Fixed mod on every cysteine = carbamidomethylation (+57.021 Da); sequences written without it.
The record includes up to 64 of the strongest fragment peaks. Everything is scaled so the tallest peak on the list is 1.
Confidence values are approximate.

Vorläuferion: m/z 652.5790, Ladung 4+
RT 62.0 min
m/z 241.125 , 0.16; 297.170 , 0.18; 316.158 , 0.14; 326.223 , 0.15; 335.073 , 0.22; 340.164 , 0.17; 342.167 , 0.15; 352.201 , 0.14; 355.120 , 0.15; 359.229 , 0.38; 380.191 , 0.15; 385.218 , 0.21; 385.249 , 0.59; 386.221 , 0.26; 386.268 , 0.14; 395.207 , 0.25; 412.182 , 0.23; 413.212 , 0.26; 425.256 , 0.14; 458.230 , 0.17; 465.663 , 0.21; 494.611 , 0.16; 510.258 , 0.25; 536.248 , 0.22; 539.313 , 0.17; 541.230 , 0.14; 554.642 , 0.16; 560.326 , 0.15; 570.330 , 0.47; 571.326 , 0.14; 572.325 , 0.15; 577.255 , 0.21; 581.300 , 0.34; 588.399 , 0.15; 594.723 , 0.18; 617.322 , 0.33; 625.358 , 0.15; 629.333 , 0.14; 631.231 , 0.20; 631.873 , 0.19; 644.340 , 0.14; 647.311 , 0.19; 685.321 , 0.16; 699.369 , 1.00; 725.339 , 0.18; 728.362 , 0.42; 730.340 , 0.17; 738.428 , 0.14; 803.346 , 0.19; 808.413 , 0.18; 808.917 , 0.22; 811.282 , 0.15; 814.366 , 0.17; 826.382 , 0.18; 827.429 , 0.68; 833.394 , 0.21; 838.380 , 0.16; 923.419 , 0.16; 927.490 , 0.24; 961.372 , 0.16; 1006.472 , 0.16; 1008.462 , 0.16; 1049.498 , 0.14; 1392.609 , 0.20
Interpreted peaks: 385.249 is y3, 395.207 is b6-18, 412.182 is int. FYT, 413.212 is b6, 510.258 is b7, 570.330 is y6, 577.255 is int. PTGYGT, 581.300 is b8, 699.369 is y7, 728.362 is b9, 808.413 is y16(2+), 808.917 is y16(2+) M+1, 827.429 is y8
Sequence: AGGAGVPAFYTPTGYGTLVQEGGAPIR
Confidence in the match: fairly high, 90%
Elemental formula: C118H179N31O36
Intensity explained: 36%
Bonds covered: 9 of 26
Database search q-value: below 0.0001
Precursor neutral mass: 2606.287 Da
Residues whose order the peaks leave open: A1-V6, Y10-T11, P12-V19, G22-A24, P25-R27

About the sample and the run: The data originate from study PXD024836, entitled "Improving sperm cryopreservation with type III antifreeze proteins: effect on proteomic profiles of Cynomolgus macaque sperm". The sample: organism: Macaca fascicularis; material: sperm. Proteolysis was carried out with trypsin. Recorded on timsTOF Pro.